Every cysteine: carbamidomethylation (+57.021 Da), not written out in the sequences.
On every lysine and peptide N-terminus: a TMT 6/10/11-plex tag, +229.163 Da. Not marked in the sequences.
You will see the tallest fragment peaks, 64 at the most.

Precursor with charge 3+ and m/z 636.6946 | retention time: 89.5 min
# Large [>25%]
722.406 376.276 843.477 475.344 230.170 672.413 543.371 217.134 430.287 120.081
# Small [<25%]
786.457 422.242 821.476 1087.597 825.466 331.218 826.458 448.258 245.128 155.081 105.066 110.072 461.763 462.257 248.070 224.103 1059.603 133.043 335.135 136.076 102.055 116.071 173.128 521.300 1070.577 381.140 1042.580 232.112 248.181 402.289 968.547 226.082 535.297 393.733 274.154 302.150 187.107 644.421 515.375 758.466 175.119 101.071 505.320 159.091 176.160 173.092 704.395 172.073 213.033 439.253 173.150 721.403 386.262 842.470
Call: TVLENGPFVSCVK (prob. 99%)
PTMs: only the fixed ones; Formula: C80[13C]8H144N18[15N]2O24S; Mass error: +1.4 ppm; Explained intensity: 78%; Cleavages seen: 11 of 12; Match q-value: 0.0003; Order not fixed by the main ion series: S10-C11
Annotation: 102.055 [E immonium], 120.081 [F immonium], 133.043 [C(cam) immonium], 155.081 [internal GP], 172.073 [internal NG], 187.107 [internal VS], 217.134 [internal PF-CO], 230.170 [cleaved tag], 245.128 [internal PF], 248.070 [internal SC], 302.150 [internal GPF], 331.218 [b1], 376.276 [y1], 402.289 [a2], 430.287 [b2], 475.344 [y2], 515.375 [a3], 543.371 [b3], 644.421 [a4], 672.413 [b4], 704.395 [y4-H2O], 722.406 [y4], 758.466 [a5], 786.457 [b5], 821.476 [y5], 825.466 [b6-H2O], 826.458 [b6-NH3], 843.477 [b6], 968.547 [y6], 1059.603 [a8], 1070.577 [b8-NH3], 1087.597 [b8]

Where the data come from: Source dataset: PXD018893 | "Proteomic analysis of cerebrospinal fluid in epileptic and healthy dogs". Sample: Canis lupus familiaris. The digestion used trypsin. Instrument = Q Exactive Plus.